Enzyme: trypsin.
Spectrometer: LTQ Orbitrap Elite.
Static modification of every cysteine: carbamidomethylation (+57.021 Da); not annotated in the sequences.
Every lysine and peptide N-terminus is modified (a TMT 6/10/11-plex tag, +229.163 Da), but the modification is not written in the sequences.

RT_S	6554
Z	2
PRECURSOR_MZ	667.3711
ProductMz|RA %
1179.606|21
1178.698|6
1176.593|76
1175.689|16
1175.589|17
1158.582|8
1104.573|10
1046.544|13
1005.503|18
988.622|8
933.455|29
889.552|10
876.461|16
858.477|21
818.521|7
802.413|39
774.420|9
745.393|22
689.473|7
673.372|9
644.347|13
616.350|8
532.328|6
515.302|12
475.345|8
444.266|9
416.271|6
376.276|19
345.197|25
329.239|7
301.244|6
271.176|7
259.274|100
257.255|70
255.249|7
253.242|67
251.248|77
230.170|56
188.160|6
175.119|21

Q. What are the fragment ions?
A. y1 175.12, cleaved tag 230.17, y2-NH3 271.18, a1 301.24, b1 329.24, b3 515.30, y4 532.33, b4 616.35, y5-NH3 644.35, b5 673.37, a6 774.42, b6 802.41, y8 876.46, b7 933.46, y9 1005.50, b8 1046.54

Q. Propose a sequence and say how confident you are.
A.
1) VQ[Deamidated]GTGEMILR	confident, 99%

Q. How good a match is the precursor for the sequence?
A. The theoretical value, m/z 667.3710, yields a relative error of +0.2 ppm.

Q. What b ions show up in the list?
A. b1, b3, b4, b5, b6, b7 and b8.

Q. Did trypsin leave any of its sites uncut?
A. The peptide contains none.

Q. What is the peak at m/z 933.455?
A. m/z 933.455 is assigned as b7, that is, the first 7 residues (VQGTGEM), charge 1+.